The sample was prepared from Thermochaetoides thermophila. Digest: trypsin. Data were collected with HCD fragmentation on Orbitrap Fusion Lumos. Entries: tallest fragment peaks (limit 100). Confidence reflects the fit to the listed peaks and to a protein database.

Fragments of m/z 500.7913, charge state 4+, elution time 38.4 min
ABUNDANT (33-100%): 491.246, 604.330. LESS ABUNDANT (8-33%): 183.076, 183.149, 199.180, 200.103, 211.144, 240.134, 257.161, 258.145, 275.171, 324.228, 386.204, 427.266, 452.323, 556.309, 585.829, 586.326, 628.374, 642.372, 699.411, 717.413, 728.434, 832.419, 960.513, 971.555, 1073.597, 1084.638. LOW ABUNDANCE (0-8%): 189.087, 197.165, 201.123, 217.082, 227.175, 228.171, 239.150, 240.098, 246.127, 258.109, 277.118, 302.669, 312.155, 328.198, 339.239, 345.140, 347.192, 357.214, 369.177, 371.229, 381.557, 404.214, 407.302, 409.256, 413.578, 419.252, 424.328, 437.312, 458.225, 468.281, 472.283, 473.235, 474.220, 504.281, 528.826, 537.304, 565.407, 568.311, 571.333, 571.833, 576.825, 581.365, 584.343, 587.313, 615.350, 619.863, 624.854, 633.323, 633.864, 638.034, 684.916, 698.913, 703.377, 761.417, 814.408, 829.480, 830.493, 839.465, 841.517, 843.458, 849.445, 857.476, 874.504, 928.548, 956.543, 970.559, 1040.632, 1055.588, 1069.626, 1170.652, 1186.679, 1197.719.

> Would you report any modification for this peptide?
No, nothing to report.

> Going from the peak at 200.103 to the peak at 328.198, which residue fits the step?
Observed difference: 128.095. Matching residue: lysine (K). Residue mass: 128.095.

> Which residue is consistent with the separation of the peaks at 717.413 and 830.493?
Here the gap is 113.080, a match for leucine or isoleucine (L/I) with its residue mass of 113.084.

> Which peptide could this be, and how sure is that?
#1 AQKVEFEKPLILLSEQK | 0.99

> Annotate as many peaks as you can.
275.17 y2 | 404.21 y3 | 491.25 y4 | 246.13 y4^2+ | 604.33 y5 | 302.67 y5^2+ | 717.41 y6 | 830.49 y7 | 1040.63 y9 | 200.10 b2 | 328.20 b3 | 427.27 b4 | 556.31 b5 | 703.38 b6 | 832.42 b7 | 960.51 b8 | 1170.65 b10 | 585.83 b10^2+ | 642.37 b11^2+ | 698.91 b12^2+ | 257.16 y2-18 | 258.15 y2-17 | 386.20 y3-18 | 473.24 y4-18 | 474.22 y4-17 | 956.54 y16-17^2+ | 183.08 b2-17 | 409.26 b4-18 | 814.41 b7-18 | 576.83 b10-18^2+ | 633.86 b11-17^2+ | 183.15 internal PL-28 | 189.09 internal SE-28 | 199.18 internal LI-28 | 201.12 internal LS | 211.14 internal PL | 217.08 internal SE | 227.18 internal LI | 228.17 internal KV | 240.10 internal EQ-18 | 258.11 internal EQ | 277.12 internal EF | 324.23 internal PLI | 339.24 internal KPL | 345.14 internal SEQ | 357.21 internal KVE | 437.31 internal PLIL | 452.32 internal KPLI | 458.23 internal LSEQ | 468.28 internal EKPL | 504.28 internal KVEF | 586.33 b10^2+ isotope | 699.41 b12^2+ isotope

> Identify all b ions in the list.
b2, b3, b4, b5, b6, b7, b8, b10, b11 and b12.